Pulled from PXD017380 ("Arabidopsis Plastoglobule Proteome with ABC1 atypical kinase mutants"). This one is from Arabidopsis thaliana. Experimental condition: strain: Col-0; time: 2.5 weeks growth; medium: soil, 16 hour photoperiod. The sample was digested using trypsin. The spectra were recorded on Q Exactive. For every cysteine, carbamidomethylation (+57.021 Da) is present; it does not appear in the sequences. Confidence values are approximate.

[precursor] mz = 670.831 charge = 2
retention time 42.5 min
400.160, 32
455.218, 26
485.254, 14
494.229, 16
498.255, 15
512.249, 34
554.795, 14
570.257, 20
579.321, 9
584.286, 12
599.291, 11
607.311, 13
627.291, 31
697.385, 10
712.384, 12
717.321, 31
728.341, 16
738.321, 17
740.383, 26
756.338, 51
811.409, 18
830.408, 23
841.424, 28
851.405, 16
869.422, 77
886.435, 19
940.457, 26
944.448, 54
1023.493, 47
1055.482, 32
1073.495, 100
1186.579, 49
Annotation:
* 570.257 = y5
* 717.321 = y6
* 830.408 = y7
* 944.448 = y8
* 1073.495 = y9
* 1186.579 = y10
* 886.435 = b8
* 1023.493 = b9
* 512.249 = b9(2+)
* 1055.482 = y9-18
* 494.229 = b5-17
* 607.311 = b6-17
* 400.160 = internal-FDH
Likeliest peptide: GPIENLFDHIAD, probability 50% or GPIENLFDHLAD, probability 50%
The sequence fits with Ile and with Leu.